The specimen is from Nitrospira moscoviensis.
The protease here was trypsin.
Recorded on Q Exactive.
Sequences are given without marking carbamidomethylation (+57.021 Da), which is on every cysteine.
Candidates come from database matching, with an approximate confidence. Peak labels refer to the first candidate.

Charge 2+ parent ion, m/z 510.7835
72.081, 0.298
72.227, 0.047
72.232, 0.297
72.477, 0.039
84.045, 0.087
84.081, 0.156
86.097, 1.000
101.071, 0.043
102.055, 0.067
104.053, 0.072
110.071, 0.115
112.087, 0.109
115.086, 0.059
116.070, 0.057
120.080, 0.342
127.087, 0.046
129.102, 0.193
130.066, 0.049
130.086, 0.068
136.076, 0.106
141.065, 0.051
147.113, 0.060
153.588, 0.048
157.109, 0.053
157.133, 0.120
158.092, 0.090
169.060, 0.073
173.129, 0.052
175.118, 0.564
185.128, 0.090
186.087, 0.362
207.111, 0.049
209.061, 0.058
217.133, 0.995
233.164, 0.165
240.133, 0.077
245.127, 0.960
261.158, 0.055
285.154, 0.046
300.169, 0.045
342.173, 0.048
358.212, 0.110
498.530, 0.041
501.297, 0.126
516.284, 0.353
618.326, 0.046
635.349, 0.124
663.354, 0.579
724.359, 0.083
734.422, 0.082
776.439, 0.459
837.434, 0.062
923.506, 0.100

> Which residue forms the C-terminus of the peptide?
Arginine (R)

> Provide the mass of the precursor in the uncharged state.
By the relation M = (m/z − 1.00728) × 2, M is 1019.552 Da.

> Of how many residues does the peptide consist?
10 residues in total.

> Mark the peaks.
86.097 imm. L/I, 112.087 imm. R-NH3, 120.080 imm. F, 157.109 y1-H2O, 158.092 y1-NH3, 175.118 y1, 217.133 a2, 233.164 internal FI-CO, 245.127 b2, 261.158 internal FI, 285.154 internal AAAA, 300.169 y3-NH3, 358.212 b3, 516.284 y6, 663.354 y7, 776.439 y8, 923.506 y9

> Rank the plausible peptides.
* PFIFGAAAAR: 0.99

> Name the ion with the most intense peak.
The annotation at m/z 86.097 is imm. L/I, which stands for the immonium ion of leucine or isoleucine.